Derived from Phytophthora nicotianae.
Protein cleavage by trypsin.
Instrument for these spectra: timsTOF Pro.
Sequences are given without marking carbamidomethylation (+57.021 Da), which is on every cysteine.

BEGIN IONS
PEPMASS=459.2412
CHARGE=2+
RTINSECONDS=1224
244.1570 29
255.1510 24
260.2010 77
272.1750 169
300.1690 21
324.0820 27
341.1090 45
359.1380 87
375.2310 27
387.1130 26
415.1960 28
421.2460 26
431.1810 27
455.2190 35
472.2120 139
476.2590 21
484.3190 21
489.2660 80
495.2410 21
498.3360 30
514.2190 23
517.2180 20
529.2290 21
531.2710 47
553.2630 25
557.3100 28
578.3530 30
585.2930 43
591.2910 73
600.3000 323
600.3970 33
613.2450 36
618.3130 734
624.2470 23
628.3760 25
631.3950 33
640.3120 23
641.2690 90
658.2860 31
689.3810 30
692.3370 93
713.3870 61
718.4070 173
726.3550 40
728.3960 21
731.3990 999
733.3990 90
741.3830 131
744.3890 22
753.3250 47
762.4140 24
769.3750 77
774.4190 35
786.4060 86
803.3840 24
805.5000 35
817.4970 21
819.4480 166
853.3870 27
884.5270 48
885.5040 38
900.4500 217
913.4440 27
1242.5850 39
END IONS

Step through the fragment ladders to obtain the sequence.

The uncharged mass of the precursor at m/z 459.2412 (2+) is 916.468 Da.

y series, C-terminal residue first, counted from water plus a proton (19.018):
y2 260.2010: +241.1832 = a gap that may be K + L/I (this step gives no order)
y3 375.2310: +115.0300 = D
y4 489.2660: +114.0350 = N
y5 618.3130: +129.0470 = E
y6 731.3990: +113.0860 = L/I
Delta (MH+ - last y): 186.08 = W

The b series is read from the N-terminus and starts from a proton (1.007):
b2 300.1690: +299.1617 = a gap that may be L/I + W (this step gives no order)
b(n) 658.2860: +358.1170 = a gap (residues unknown)
Difference between MH+ less water and the last b ion: 241.18 = a gap that may be K + L/I (this step gives no order)

That gives WLEND[gap 241.1832]; these steps do not settle the rest. Leu and Ile weigh the same, so both are written L.

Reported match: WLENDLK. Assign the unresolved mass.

LK weighs 241.179, for the gap of 241.1832.
The whole peptide comes to 916.465 Da, against 916.468 measured.

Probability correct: 95%
Peak identities:
y2: 260.20
a2: 272.18
b2: 300.17
y3: 375.23
y4: 489.27
y5-H2O: 600.30
y5: 618.31
b5-NH3: 641.27
b5: 658.29
y6-H2O: 713.39
y6: 731.40